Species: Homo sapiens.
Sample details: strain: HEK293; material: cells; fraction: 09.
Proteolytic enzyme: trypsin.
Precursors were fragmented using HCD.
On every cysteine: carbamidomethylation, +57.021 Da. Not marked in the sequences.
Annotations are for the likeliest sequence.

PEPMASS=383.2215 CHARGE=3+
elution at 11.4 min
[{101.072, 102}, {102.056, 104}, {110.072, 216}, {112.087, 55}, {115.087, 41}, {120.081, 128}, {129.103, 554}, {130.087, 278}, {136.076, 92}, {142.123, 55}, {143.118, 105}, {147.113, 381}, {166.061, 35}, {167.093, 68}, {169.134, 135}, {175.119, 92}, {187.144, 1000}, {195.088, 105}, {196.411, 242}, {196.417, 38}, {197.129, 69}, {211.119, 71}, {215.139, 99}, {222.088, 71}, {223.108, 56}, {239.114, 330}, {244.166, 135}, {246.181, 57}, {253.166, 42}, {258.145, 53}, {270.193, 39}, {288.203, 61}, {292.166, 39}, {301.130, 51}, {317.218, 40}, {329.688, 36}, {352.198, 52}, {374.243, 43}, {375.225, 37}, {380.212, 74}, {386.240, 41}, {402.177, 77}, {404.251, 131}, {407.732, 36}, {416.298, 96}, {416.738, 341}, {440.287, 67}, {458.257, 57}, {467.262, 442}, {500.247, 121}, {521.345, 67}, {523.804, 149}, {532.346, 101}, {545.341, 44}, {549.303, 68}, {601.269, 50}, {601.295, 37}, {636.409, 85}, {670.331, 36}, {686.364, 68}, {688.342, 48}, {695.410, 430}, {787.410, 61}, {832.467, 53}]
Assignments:
- y1, 147.113
- y2, 246.181
- y3, 317.218
- y4, 404.251
- y5, 532.346
- y6, 695.410
- y7, 832.467
- y7^2+, 416.738
- y8^2+, 467.262
- y9^2+, 523.804
- b2, 215.139
- y1-H2O, 129.103
- y1-NH3, 130.087
- y4-H2O, 386.240
- y7-H2O^2+, 407.732
- y8-H2O^2+, 458.257
- b2-H2O, 197.129
- a2, 187.144
- internal TH-CO, 211.119
- internal TH, 239.114
- internal SAV, 258.145
- internal YK, 292.166
- internal HY, 301.130
- internal LTH, 352.198
- internal THY, 402.177
- imm. H, 110.072
- imm. Y, 136.076
Assignment: TLTHYKSAVK 99%
Explained intensity: 66%; Cleavages seen: 9 of 9; From protein: Asparagine synthetase [glutamine-hydrolyzing] (ASNS, P08243); Taxon: Homo sapiens; Order not shown by the fragments: none